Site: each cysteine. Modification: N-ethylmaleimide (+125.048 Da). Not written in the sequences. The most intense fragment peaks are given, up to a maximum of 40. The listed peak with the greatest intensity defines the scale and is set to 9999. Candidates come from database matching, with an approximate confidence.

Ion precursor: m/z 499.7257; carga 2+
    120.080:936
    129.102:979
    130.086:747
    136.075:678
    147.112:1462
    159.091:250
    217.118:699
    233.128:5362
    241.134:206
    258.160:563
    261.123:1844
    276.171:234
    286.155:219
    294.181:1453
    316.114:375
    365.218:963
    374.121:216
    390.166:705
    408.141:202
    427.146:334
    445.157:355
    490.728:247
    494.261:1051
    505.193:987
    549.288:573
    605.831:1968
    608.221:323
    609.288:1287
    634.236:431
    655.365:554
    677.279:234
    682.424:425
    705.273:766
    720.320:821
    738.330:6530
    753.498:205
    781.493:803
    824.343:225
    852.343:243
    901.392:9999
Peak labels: 147.112 y1, 294.181 y2, 365.218 y3, 494.261 y4, 609.288 y5, 738.330 y6, 901.392 y7, 261.123 b2, 390.166 b3, 505.193 b4, 634.236 b5, 705.273 b6, 852.343 b7, 129.102 y1-H2O, 130.086 y1-NH3, 276.171 y2-H2O, 720.320 y6-H2O, 233.128 a2, 677.279 a6, 824.343 a7, 316.114 internal DEA, 374.121 internal EDE, 408.141 internal YED, 445.157 internal EDEA, 120.080 imm. F, 136.075 imm. Y
Ranked matches: {"PYEDEAFK": "99%"}
Formula: C46H63N9O16; Monoisotopic mass: 997.4393 Da; Explained intensity: 84%; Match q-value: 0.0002; Organism: Rhodotorula toruloides; Neutral mass: 997.437 Da; Order taken from the database: none

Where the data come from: The study covers Yarrowia lipolytica and Rhodotorula toruloides. Recorded for this sample: strain: IFO0880; material: cells; method: label-free data-dependent acquisition, Orbitrap Fusion Lumos. Enzyme used for proteolysis: trypsin. Fragmentation = HCD.